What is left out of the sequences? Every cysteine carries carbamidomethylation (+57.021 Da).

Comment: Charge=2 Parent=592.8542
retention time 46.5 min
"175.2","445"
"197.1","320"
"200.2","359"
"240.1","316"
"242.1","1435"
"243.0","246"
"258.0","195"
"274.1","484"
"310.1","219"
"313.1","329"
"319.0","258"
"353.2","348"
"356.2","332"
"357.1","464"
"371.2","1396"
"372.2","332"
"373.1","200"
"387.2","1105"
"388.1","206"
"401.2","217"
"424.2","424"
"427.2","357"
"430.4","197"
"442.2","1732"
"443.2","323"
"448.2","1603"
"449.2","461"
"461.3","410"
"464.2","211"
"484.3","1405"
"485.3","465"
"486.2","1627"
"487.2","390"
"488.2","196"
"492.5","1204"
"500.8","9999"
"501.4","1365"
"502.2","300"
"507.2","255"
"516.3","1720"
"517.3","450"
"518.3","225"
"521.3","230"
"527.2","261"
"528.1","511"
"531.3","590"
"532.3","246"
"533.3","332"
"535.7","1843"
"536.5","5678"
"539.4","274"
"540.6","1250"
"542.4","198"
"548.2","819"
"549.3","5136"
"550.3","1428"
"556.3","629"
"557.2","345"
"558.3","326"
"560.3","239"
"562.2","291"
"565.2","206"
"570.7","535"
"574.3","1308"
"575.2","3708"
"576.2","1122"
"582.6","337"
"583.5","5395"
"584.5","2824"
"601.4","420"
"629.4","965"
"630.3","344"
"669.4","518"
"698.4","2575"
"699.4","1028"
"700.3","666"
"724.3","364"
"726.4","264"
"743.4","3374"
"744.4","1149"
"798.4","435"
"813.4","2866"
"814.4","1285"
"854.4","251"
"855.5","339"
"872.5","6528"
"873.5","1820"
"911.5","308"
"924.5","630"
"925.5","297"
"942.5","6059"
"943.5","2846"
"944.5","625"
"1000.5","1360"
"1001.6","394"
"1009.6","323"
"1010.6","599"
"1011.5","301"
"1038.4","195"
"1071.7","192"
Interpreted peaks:
y1: 175.2
y2: 274.1
y3: 387.2
y3 iso1: 388.1
b4-H2O: 424.2
b4: 442.2
b4 iso1: 443.2
y8++: 500.8
y4: 516.3
y4 iso1: 517.3
y9++: 536.5
b5: 556.3
precursor-H2O++: 583.5
y5: 629.4
y5 iso1: 630.3
b6: 669.4
y6-NH3: 726.4
y6: 743.4
y6 iso1: 744.4
b7: 798.4
y7-H2O: 854.4
y7: 872.5
y7 iso1: 873.5
b8: 911.5
y8: 1000.5
y8 iso1: 1001.6
b9: 1010.6
b9 iso1: 1011.5
Peptide: IAKENLEIVR (near certain, 99%)
PTMs: none; Elemental formula: C52H93N15O16; Monoisotopic mass: 1183.6925 Da; Precursor error: +1.2 ppm; Intensity explained: 43%; Backbone bonds with an ion: 9 of 9; Protein: Threonine--tRNA ligase (thrS, A0A7V9Z478); Measured neutral mass: 1183.694 Da

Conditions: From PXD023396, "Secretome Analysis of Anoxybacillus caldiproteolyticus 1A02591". The specimen is from Thermaerobacillus caldiproteolyticus. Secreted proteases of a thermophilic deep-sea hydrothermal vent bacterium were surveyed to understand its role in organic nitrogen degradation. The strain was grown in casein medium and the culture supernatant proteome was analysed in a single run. Recorded for this sample: strain: 1A02591; material: culture supernatant (secretome); medium: casein medium (0.3% casein, 0.2% yeast extract, artificial seawater, pH 7.5); time: 12 h growth at 55°C; extract: TCA/acetone precipitated proteins, trypsin digest; genome: JAEILW000000000. Digestion: trypsin. Precursors were fragmented using CID; instrument: LTQ Orbitrap Elite. MS2 resolution: low (0.5 m/z tolerance).